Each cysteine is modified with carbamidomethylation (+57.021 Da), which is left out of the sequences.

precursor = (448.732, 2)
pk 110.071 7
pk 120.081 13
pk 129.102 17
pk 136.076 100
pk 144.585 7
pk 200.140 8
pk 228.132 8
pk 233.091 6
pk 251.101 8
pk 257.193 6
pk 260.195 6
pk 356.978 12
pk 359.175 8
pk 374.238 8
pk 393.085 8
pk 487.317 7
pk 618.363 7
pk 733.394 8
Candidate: YDMLNIK
Certainty: 99%
Lower-ranked matches: none close
Modifications: none | Chemical formula: C40H65N9O12S | Calculated monoisotopic mass: 895.4473 Da | Intensity explained: 76% | Measured neutral mass: 895.449 Da | Order taken from the database: I6-K7
Peak labels: 129.102 (y1-H2O); 136.076 (Y immonium); 200.140 (int. LN-CO); 228.132 (int. LN); 251.101 (a2); 260.195 (y2); 359.175 (int. MLN); 374.238 (y3); 487.317 (y4); 618.363 (y5); 733.394 (y6)

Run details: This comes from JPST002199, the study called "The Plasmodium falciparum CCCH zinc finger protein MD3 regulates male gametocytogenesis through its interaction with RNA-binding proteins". Sample conditions: organism: Plasmodium falciparum. Enzymatic digestion was performed using trypsin. The peptide ions were fragmented by HCD.